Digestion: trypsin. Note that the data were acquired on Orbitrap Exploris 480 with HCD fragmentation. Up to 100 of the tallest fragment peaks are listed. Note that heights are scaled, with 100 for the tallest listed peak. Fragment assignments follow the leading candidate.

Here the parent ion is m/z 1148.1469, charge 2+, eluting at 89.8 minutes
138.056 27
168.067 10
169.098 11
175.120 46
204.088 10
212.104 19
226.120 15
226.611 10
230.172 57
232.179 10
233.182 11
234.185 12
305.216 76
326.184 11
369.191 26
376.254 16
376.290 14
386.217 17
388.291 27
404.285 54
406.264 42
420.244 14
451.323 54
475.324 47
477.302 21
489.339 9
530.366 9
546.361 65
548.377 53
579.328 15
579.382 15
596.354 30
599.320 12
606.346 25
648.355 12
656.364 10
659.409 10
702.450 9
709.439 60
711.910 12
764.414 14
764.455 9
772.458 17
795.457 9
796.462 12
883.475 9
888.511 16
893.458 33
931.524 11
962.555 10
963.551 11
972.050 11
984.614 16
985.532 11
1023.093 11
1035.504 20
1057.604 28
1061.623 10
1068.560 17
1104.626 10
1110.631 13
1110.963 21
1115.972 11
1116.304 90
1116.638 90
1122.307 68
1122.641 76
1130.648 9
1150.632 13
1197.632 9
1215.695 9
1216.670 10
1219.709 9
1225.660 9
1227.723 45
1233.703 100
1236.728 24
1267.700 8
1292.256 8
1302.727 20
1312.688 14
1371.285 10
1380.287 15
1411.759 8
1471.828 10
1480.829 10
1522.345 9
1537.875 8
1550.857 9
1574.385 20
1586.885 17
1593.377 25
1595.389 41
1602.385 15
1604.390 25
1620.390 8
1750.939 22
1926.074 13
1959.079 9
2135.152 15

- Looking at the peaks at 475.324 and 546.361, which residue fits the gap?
  The two peaks differ by 71.037; this matches alanine (A), residue mass 71.037.

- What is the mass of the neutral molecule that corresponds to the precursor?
  The expression (m/z − 1.00728) × 2 evaluates to 2294.279 Da.

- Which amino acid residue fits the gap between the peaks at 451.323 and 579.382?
  The residue matching the gap of 128.059 is glutamine (Q), residue mass 128.059.

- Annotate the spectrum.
  y1 +K[TMTpro] = 451.32 | y2 +Q = 579.38 | y4 +SE = 795.46 | y7 +SGE = 1068.56 | b1 +[TMTpro]-V = 404.29 | b2 +A = 475.32 | b3 +A = 546.36 | b5 +PE = 772.46 | b7 +IV = 984.61 | b10 +SGV = 1227.72 | a1 = 376.29 | tag ion = 305.22

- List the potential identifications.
  [TMTpro]-VAAPEIVSGVSGESEQK[TMTpro]
Confidence in the match: 0.99

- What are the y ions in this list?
  y1, y2, y4 and y7.